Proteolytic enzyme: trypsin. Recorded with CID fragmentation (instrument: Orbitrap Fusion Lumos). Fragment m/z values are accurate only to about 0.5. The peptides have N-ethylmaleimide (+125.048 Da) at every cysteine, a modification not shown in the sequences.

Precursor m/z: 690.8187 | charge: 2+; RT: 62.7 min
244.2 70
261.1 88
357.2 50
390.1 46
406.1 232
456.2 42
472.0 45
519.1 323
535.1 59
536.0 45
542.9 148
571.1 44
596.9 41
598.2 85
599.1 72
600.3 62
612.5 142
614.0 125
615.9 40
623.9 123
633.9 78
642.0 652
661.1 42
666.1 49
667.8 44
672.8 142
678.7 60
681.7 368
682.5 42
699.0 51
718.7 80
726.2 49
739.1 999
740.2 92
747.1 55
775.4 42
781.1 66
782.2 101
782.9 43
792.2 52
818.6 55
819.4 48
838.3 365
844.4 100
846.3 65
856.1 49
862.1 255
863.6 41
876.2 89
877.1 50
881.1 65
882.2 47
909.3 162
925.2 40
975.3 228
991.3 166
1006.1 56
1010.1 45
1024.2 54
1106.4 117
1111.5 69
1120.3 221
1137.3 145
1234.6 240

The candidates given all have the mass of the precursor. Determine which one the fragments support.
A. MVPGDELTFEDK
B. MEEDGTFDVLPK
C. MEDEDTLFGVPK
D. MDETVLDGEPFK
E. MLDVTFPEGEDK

B, namely MEEDGTFDVLPK. b and y ions matched to peaks: 2 for A, 15 for B, 6 for C, 1 for D and 1 for E.

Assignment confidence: 99%
Ions assigned:
y2 244.2
b2 261.1
y3 357.2
b3 390.1
y4 456.2
y5 571.1
p-18^2+ 681.7
a7 782.2
b7-18 792.2
y8 876.2
y8 13C 877.1
b8 925.2
y9 991.3
b9-18 1006.1
b9 1024.2
y10 1120.3
b10 1137.3
b11 1234.6